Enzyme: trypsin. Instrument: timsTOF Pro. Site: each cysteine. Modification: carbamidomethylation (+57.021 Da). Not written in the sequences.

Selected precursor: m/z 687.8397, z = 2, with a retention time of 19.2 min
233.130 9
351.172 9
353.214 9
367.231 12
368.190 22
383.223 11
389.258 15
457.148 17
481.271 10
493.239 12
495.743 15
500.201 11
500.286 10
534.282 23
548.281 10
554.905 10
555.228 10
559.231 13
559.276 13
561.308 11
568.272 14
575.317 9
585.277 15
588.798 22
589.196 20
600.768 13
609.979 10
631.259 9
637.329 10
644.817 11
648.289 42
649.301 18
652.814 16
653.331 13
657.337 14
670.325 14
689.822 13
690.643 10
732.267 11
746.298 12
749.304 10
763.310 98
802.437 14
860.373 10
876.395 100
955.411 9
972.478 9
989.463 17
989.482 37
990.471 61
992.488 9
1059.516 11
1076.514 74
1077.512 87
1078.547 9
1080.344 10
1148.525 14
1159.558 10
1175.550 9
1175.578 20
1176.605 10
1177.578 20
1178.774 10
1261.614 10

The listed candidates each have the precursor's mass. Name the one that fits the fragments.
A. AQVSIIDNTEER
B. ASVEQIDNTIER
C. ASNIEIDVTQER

Answer: A, AQVSIIDNTEER.

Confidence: 99%
Ions assigned:
y7 876.395
y6 763.310
y9 iso1 1077.512
y9 1076.514
y5 648.289
y8 989.482
b4-18 368.190
y10 1175.578
y6-17 746.298
b5-18 481.271
y5-17 631.259